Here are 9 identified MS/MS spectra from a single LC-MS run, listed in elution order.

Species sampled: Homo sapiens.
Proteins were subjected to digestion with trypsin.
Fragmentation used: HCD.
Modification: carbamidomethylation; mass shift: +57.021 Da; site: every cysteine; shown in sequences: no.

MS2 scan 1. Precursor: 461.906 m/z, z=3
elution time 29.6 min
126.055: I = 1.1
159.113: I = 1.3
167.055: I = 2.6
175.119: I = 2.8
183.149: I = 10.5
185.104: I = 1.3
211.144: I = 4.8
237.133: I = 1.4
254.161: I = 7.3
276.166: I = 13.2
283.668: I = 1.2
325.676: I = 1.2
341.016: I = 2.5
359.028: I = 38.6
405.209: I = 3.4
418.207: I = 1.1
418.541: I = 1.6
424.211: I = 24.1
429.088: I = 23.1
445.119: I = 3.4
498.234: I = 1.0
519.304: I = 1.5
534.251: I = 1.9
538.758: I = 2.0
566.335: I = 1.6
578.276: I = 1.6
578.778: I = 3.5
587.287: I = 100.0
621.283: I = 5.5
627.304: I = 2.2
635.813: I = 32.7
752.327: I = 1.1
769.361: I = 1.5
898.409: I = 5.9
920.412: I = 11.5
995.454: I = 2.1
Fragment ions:
- y1, 175.119
- y2, 276.166
- y3, 405.209
- y4, 534.251
- y5, 621.283
- y6, 752.327
- y8, 920.412
- y9²⁺, 538.758
- y10²⁺, 587.287
- y11²⁺, 635.813
- y11³⁺, 424.211
- b2, 211.144
- y10-H2O²⁺, 578.276
- y10-NH3²⁺, 578.778
- y11-NH3²⁺, 627.304
- a2, 183.149
- PR internal, 254.161
- PPRPA internal, 519.304
Candidate: LPPRPAMSEETR, 99%
Molecular formula: C58H98N18O19S
Backbone bonds with an ion: 10 of 11
Protein's organism: Homo sapiens

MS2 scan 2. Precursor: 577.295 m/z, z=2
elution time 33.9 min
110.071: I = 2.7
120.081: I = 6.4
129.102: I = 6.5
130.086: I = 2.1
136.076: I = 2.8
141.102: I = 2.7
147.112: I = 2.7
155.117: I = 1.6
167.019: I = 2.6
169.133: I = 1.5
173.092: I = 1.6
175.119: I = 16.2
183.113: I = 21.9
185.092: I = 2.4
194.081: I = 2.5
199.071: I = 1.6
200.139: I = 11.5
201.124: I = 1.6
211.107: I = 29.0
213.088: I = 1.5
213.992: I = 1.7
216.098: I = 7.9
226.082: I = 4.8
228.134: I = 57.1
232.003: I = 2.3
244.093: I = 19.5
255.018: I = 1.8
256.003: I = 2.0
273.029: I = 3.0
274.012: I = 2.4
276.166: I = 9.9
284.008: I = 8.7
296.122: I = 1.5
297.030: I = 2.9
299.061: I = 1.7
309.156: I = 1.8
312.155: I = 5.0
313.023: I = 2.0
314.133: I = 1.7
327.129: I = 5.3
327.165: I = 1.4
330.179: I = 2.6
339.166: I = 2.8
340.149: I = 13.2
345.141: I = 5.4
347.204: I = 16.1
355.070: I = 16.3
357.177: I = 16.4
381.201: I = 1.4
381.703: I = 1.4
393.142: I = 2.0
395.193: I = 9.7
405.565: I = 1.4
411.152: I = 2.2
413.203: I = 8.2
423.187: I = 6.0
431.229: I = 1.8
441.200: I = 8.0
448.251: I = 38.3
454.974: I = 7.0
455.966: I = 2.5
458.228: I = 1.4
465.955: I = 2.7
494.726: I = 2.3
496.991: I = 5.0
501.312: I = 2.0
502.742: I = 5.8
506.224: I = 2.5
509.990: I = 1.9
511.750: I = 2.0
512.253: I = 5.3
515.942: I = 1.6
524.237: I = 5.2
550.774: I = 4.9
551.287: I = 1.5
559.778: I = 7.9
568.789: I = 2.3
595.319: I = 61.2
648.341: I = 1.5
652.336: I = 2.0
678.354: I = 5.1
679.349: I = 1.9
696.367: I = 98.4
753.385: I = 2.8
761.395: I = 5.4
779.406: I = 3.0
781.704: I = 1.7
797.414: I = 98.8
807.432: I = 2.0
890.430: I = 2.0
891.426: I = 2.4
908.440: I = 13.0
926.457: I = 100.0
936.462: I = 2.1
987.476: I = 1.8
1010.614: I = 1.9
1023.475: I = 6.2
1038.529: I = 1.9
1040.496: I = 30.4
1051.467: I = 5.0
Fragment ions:
- y1, 175.119
- y2, 276.166
- y3, 347.204
- y4, 448.251
- y5, 595.319
- y6, 696.367
- y7, 797.414
- y8, 926.457
- y9, 1040.496
- b2, 228.134
- b3, 357.177
- b4, 458.228
- y3-NH3, 330.179
- y4-NH3, 431.229
- y6-H2O, 678.354
- y7-H2O, 779.406
- y8-H2O, 908.440
- y9-NH3, 1023.475
- y9-H2O²⁺, 511.750
- b2-NH3, 211.107
- b3-H2O, 339.166
- b3-NH3, 340.149
- b4-NH3, 441.200
- a2, 200.139
- TA internal, 173.092
- NQ[+0.9840]-CO internal, 216.098
- NQ[+0.9840] internal, 244.093
- NQ[+0.9840]T-H2O internal, 327.129
- NQ[+0.9840]T internal, 345.141
- imm. F, 120.081
Candidate: LNQ[+0.9840]TTFTATR, 99%
Molecular formula: C49H80N14O18
Backbone bonds with an ion: 9 of 9
Protein's organism: Homo sapiens

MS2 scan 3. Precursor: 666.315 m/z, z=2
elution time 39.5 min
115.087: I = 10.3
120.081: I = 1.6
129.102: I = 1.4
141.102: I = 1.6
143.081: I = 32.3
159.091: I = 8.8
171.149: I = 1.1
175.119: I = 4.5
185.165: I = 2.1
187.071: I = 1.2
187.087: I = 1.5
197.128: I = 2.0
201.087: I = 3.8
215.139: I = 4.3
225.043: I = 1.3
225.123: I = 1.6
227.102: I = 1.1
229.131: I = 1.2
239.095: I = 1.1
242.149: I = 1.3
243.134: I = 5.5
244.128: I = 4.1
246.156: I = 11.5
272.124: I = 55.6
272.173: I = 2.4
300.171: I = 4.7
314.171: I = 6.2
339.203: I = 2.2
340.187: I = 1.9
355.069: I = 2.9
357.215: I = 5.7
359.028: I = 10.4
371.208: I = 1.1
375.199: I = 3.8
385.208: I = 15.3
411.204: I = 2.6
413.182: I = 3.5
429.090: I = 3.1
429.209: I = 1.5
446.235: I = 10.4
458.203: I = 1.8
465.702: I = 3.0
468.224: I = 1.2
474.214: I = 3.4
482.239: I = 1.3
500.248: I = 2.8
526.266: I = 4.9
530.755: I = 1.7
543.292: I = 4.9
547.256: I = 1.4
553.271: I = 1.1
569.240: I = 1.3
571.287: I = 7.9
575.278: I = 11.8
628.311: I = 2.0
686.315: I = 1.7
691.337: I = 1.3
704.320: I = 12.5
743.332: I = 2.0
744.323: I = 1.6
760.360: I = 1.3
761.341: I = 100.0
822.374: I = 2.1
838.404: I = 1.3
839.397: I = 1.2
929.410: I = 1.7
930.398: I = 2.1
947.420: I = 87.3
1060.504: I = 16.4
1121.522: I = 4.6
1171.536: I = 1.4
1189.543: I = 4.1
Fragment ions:
- y1, 175.119
- y2, 246.156
- y3, 375.199
- y4, 446.235
- y5, 575.278
- y6, 704.320
- y7, 761.341
- y8, 947.420
- y8²⁺, 474.214
- y9, 1060.504
- y9²⁺, 530.755
- y10, 1189.543
- b2, 143.081
- b3, 272.124
- b4, 385.208
- b5, 571.287
- b6, 628.311
- y2-NH3, 229.131
- y4-NH3, 429.209
- y6-H2O, 686.315
- y7-H2O, 743.332
- y8-H2O, 929.410
- y8-NH3, 930.398
- y8-NH3²⁺, 465.702
- y10-H2O, 1171.536
- b5-H2O, 553.271
- a2, 115.087
- a3, 244.128
- a4, 357.215
- a5, 543.292
- GE internal, 187.071
- AE internal, 201.087
- EL-CO internal, 215.139
- EL-H2O internal, 225.123
- EL internal, 243.134
- LW-CO internal, 272.173
- LW internal, 300.171
- AEL internal, 314.171
- AELW internal, 500.248
- imm. W, 159.091
Candidate: AAELWGEQ[+0.9840]AEAR, 99%
Molecular formula: C57H86N16O21
Backbone bonds with an ion: 10 of 11
Protein's organism: Homo sapiens

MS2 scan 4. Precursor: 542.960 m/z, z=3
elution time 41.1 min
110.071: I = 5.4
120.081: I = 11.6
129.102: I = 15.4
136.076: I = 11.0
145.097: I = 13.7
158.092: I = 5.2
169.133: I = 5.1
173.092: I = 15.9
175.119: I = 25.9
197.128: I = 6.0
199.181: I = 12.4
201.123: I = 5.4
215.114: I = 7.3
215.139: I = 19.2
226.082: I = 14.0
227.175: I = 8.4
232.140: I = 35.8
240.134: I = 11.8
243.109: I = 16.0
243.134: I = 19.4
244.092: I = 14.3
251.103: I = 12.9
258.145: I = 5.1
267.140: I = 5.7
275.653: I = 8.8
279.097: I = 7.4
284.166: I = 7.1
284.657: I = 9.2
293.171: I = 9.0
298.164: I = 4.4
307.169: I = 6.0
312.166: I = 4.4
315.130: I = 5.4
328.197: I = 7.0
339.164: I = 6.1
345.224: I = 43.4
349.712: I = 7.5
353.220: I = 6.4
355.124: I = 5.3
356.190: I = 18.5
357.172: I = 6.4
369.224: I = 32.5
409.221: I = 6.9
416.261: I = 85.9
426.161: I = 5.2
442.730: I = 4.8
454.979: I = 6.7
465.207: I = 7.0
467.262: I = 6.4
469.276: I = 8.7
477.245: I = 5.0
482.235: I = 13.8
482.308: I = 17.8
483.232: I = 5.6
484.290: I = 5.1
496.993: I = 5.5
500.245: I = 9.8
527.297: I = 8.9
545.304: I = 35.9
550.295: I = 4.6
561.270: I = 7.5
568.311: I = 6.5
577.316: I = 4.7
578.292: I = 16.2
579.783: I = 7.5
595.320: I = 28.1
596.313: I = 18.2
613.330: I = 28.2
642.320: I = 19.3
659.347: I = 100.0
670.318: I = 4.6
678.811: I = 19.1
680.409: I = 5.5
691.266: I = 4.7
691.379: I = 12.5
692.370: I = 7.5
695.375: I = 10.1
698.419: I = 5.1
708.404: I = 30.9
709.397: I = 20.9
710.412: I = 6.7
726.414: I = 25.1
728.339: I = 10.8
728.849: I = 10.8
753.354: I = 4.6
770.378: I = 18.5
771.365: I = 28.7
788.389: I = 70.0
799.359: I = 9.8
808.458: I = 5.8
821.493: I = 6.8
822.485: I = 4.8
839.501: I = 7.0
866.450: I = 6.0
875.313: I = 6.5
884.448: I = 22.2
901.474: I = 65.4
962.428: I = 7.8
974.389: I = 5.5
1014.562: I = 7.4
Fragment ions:
- y1, 175.119
- y2, 232.140
- y3, 345.224
- y4, 416.261
- y5, 545.304
- y6, 659.347
- y7, 788.389
- y8, 901.474
- y9, 1014.562
- b2, 258.145
- b4, 500.245
- b5, 613.330
- b5²⁺, 307.169
- b6, 726.414
- b7, 839.501
- y1-NH3, 158.092
- y2-NH3, 215.114
- y3-NH3, 328.197
- y5-H2O, 527.297
- y6-NH3, 642.320
- y7-H2O, 770.378
- y7-NH3, 771.365
- y8-NH3, 884.448
- y8-NH3²⁺, 442.730
- b2-H2O, 240.134
- b4-H2O, 482.235
- b5-H2O, 595.320
- b5-H2O²⁺, 298.164
- b6-H2O, 708.404
- b7-H2O, 821.493
- a6, 698.419
- LI-CO internal, 199.181
- LE-CO internal, 215.139
- EN-H2O internal, 226.082
- LI internal, 227.175
- NQ internal, 243.109
- LE internal, 243.134
- EN internal, 244.092
- NEA internal, 315.130
- NQL internal, 356.190
- NQLI internal, 469.276
- KNQL internal, 484.290
Candidate: EKNQLILENEALGR, 90%
Molecular formula: C69H119N21O24
Backbone bonds with an ion: 11 of 13
Protein's organism: Homo sapiens

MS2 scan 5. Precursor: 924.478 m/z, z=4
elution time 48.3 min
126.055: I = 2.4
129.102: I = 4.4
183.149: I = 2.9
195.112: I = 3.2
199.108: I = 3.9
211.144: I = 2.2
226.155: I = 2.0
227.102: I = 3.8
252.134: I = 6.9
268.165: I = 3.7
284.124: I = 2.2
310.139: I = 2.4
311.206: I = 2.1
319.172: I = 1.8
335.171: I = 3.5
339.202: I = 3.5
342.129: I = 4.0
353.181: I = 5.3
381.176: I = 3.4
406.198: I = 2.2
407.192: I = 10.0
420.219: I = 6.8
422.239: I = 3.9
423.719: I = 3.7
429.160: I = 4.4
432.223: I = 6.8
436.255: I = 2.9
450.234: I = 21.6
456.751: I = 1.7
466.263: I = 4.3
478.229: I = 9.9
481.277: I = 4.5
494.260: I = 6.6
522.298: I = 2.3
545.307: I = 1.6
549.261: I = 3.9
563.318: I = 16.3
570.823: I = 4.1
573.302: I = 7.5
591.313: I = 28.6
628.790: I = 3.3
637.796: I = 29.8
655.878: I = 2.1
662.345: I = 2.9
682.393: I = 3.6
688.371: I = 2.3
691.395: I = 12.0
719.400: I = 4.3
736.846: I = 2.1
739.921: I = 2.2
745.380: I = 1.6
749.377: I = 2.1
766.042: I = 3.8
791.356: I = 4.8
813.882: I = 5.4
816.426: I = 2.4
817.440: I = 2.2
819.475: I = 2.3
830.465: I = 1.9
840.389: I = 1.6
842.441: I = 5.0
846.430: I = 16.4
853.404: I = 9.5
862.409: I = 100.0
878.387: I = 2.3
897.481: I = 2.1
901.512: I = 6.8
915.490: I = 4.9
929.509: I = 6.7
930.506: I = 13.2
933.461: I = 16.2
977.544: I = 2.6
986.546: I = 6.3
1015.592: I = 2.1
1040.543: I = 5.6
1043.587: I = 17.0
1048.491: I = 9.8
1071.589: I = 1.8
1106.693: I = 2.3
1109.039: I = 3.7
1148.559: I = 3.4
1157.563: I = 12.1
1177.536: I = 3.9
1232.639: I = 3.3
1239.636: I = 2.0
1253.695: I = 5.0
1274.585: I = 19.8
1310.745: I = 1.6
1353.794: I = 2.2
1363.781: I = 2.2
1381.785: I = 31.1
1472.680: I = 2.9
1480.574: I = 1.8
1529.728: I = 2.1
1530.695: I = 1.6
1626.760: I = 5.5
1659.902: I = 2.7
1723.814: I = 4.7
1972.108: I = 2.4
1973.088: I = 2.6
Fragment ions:
- y3, 319.172
- y4, 420.219
- y5, 549.261
- y6, 662.345
- y7, 749.377
- y8, 846.430
- y8²⁺, 423.719
- y9, 933.461
- y10, 1048.491
- y11, 1177.536
- y12, 1274.585
- y12²⁺, 637.796
- y14, 1472.680
- y14²⁺, 736.846
- y16, 1626.760
- y16²⁺, 813.882
- y17, 1723.814
- y17²⁺, 862.409
- y22²⁺, 1109.039
- y23²⁺, 1157.563
- b2, 226.155
- b5, 481.277
- b10, 930.506
- b11, 1043.587
- b11²⁺, 522.298
- b12²⁺, 570.823
- b14, 1310.745
- b14²⁺, 655.878
- b15, 1381.785
- b15²⁺, 691.395
- b16²⁺, 739.921
- b21²⁺, 986.546
- y12-H2O²⁺, 628.790
- y17-H2O²⁺, 853.404
- y23-H2O²⁺, 1148.559
- b9-NH3, 842.441
- b10-H2O²⁺, 456.751
- b15-H2O, 1363.781
- b15-H2O²⁺, 682.393
- b21-H2O²⁺, 977.544
- a11, 1015.592
- a15, 1353.794
- LP-CO internal, 183.149
- PP internal, 195.112
- TP internal, 199.108
- LP internal, 211.144
- PE internal, 227.102
- PPG internal, 252.134
- PLG internal, 268.165
- PDA internal, 284.124
- PPD internal, 310.139
- PLGA internal, 339.202
- PED internal, 342.129
- PPGT internal, 353.181
- PPDA internal, 381.176
- PPPD internal, 407.192
- PEDS internal, 429.160
- PLGAP internal, 436.255
- PPGTP internal, 450.234
- PPSAL internal, 466.263
- PPPDA internal, 478.229
- PPDAL internal, 494.260
- PPPSAL internal, 563.318
- PPPDAL internal, 591.313
Candidate: KPPGTPPPSALPLGAPPPDALPPGPTPEDSPSLETGSR, 99%
Molecular formula: C165H260N42O54
Backbone bonds with an ion: 21 of 37
Protein's organism: Homo sapiens

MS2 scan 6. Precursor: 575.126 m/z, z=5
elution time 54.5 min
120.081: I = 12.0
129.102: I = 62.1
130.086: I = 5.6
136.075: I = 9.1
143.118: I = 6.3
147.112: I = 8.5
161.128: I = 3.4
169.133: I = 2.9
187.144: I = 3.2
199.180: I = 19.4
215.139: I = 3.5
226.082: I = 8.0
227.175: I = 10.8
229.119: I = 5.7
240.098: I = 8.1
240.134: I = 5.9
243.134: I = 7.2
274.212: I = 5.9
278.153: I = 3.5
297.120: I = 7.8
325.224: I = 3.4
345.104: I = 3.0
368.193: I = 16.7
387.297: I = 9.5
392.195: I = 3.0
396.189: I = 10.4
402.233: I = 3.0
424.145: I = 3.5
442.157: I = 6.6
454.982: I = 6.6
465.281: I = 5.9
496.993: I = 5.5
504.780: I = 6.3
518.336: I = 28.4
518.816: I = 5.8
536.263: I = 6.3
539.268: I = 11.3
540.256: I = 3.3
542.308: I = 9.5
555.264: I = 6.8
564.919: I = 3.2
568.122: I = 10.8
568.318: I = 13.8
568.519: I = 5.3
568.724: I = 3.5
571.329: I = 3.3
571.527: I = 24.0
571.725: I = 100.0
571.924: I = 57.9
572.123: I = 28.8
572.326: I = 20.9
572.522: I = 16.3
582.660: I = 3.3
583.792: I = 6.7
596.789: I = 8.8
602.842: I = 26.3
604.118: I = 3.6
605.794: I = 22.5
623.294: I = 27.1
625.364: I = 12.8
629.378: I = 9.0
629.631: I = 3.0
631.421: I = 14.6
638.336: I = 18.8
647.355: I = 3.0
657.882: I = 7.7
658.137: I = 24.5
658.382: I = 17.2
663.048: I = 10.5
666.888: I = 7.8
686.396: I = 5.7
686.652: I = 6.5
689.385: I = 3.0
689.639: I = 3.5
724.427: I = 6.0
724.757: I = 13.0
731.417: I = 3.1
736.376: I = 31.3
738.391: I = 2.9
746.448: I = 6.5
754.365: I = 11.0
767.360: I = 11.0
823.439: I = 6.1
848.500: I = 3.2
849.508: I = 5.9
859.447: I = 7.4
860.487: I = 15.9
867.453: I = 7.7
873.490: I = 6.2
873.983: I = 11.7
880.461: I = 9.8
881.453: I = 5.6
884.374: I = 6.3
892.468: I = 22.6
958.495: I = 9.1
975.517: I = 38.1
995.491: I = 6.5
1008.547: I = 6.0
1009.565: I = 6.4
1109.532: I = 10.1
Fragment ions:
- y1, 147.112
- y2, 278.153
- y3, 392.195
- y4, 539.268
- y5, 638.336
- y7, 880.461
- y8, 1008.547
- y8²⁺, 504.780
- y10²⁺, 602.842
- y10³⁺, 402.233
- y11²⁺, 666.888
- y12²⁺, 731.417
- y15²⁺, 873.490
- y15³⁺, 582.660
- y16³⁺, 625.364
- y17³⁺, 663.048
- y19³⁺, 724.427
- y1-H2O, 129.102
- y1-NH3, 130.086
- y11-H2O²⁺, 657.882
- y11-NH3²⁺, 658.382
- b2-H2O, 226.082
- b4-H2O, 442.157
- b7-H2O, 754.365
- b8-H2O, 867.453
- b12-H2O²⁺, 647.355
- b16-H2O²⁺, 873.983
- parent-H2O⁵⁺, 571.527
- parent-NH3⁵⁺, 571.725
- KPV internal, 325.224
- imm. F, 120.081
- parent-NH3⁵⁺ 13C, 571.924
- parent-NH3⁵⁺ 13C2, 572.123
- parent-NH3⁵⁺ 13C3, 572.326
- y19³⁺ 13C, 724.757
Candidate: ENDTLKALLKANVEKPVKLEVFNMK, 99%
Molecular formula: C129H219N33O38S
Backbone bonds with an ion: 14 of 24
Protein's organism: Homo sapiens

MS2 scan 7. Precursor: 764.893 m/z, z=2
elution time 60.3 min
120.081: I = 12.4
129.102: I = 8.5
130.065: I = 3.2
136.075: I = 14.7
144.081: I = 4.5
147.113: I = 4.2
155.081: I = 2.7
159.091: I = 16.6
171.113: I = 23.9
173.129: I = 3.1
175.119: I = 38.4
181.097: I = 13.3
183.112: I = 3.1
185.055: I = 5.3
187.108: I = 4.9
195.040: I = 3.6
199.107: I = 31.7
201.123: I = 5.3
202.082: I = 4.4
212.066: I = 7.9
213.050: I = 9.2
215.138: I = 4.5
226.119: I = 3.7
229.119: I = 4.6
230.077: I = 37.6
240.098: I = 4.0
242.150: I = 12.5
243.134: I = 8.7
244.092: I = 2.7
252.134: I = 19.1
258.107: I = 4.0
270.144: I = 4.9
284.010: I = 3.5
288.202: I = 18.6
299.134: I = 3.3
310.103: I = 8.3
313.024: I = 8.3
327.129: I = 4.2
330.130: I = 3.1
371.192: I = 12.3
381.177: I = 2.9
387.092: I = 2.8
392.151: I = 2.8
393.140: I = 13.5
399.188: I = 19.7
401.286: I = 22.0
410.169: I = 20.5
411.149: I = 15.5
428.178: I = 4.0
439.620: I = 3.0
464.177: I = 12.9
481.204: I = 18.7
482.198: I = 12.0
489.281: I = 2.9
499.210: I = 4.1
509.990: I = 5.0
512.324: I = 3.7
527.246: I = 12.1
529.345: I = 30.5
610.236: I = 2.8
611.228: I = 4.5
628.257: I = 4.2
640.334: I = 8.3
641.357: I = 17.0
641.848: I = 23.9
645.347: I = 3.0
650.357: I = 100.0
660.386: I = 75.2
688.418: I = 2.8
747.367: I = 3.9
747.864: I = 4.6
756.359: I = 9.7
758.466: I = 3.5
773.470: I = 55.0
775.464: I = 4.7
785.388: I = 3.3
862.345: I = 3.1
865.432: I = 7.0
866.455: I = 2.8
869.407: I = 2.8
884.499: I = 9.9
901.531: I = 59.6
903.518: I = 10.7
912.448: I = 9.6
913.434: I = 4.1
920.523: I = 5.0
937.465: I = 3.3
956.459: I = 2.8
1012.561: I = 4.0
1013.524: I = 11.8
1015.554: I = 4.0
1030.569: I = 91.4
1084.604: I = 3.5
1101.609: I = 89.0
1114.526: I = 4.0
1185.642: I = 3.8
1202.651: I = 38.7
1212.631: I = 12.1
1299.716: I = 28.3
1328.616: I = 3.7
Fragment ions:
- y1, 175.119
- y2, 288.202
- y3, 401.286
- y4, 529.345
- y5, 660.386
- y6, 773.470
- y7, 901.531
- y8, 1030.569
- y9, 1101.609
- y10, 1202.651
- y11, 1299.716
- y11²⁺, 650.357
- b2, 230.077
- b3, 327.129
- b4, 428.178
- b5, 499.210
- b6, 628.257
- b8, 869.407
- y4-NH3, 512.324
- y7-NH3, 884.499
- y10-NH3, 1185.642
- y11-H2O²⁺, 641.357
- y11-NH3²⁺, 641.848
- b2-H2O, 212.066
- b2-NH3, 213.050
- b3-NH3, 310.103
- b4-H2O, 410.169
- b4-NH3, 411.149
- b5-H2O, 481.204
- b6-NH3, 611.228
- a2, 202.082
- a3, 299.134
- PT-CO internal, 171.113
- PT-H2O internal, 181.097
- PT internal, 199.107
- QI internal, 242.150
- PTA-H2O internal, 252.134
- Q[+0.9840]Q internal, 258.107
- PTA internal, 270.144
- Q[+0.9840]QI internal, 371.192
- PTAQ[+0.9840] internal, 399.188
- PTAQ[+0.9840]Q internal, 527.246
- PTAQ[+0.9840]QI internal, 640.334
Candidate: DNPTAQ[+0.9840]QIMQLLR, 99%
Molecular formula: C64H109N19O22S
Backbone bonds with an ion: 11 of 12
Protein's organism: Homo sapiens

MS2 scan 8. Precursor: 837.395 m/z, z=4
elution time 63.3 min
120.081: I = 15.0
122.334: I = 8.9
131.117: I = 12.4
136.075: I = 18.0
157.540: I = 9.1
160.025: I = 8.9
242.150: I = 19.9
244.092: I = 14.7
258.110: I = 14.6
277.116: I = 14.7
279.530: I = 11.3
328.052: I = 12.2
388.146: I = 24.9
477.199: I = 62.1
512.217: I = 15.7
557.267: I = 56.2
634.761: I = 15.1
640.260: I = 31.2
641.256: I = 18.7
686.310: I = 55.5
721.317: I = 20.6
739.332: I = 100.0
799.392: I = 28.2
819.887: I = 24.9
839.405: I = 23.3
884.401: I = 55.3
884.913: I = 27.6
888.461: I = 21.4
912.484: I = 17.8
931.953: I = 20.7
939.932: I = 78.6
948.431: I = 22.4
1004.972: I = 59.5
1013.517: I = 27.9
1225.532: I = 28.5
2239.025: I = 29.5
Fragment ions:
- y5, 557.267
- y6, 686.310
- y7, 799.392
- y8, 912.484
- y9, 1013.517
- y14²⁺, 819.887
- y15²⁺, 884.401
- y16²⁺, 948.431
- y17²⁺, 1004.972
- b4, 477.199
- b5, 640.260
- b6, 739.332
- b11, 1225.532
- y16-NH3²⁺, 939.932
- b6-H2O, 721.317
- QI internal, 242.150
- DQ internal, 244.092
- QE internal, 258.110
- GSDQ internal, 388.146
- imm. F, 120.081
- imm. Y, 136.075
Candidate: PYTDYVVGSDQILQESEDFFTLIESHEGK, 90%
Molecular formula: C150H220N34O53
Backbone bonds with an ion: 13 of 28
Protein's organism: Homo sapiens

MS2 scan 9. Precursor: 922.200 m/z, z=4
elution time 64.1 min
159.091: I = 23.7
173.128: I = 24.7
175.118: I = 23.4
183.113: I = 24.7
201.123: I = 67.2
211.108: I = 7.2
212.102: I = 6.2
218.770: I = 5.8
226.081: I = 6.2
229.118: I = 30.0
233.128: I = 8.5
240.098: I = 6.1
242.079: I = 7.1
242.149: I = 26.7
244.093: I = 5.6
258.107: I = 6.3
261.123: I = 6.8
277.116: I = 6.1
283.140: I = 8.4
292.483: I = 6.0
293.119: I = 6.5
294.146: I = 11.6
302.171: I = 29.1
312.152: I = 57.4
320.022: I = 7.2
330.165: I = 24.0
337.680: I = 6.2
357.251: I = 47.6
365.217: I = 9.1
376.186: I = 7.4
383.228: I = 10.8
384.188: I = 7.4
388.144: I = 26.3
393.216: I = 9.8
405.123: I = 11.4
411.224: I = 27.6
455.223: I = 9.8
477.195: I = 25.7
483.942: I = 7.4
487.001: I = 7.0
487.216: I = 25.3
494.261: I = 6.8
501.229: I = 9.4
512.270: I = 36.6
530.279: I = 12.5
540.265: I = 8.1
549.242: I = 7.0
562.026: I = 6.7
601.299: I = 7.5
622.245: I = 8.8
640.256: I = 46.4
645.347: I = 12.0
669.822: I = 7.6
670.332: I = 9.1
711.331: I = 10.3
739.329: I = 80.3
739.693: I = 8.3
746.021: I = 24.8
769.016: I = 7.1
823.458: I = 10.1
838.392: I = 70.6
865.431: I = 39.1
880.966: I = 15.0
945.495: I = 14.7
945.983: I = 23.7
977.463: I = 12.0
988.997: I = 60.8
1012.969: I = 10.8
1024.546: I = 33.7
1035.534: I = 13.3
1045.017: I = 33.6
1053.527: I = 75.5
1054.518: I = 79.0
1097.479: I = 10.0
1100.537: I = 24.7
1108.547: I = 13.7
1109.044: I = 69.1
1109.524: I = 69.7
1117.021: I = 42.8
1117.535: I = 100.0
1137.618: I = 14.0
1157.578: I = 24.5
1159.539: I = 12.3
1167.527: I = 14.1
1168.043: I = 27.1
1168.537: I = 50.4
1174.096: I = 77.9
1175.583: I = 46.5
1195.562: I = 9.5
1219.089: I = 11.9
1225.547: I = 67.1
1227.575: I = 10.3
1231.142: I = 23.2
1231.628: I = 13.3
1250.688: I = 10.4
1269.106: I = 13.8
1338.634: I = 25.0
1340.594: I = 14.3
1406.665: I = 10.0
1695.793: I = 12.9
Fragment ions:
- y3, 357.251
- y9, 1024.546
- y10, 1137.618
- y11, 1250.688
- y14²⁺, 823.458
- y15²⁺, 880.966
- y16²⁺, 945.495
- y17²⁺, 988.997
- y18²⁺, 1053.527
- y19²⁺, 1117.535
- y20²⁺, 1174.096
- y29³⁺, 1108.547
- b2, 261.123
- b4, 477.195
- b5, 640.256
- b6, 739.329
- b7, 838.392
- b10, 1097.479
- b11, 1225.547
- b12, 1338.634
- y18-NH3²⁺, 1045.017
- y19-NH3²⁺, 1109.044
- b5-H2O, 622.245
- a2, 233.128
- a6, 711.331
- QE-H2O internal, 240.098
- QI internal, 242.149
- DQ internal, 244.093
- QE internal, 258.107
- IES internal, 330.165
- GSDQ internal, 388.144
Candidate: PYTDYVVGSDQILQESEDFFTLIESHEGKPLK via the M+1 peak, 90%
Molecular formula: C167H250N38O56
Backbone bonds with an ion: 19 of 31
Protein's organism: Homo sapiens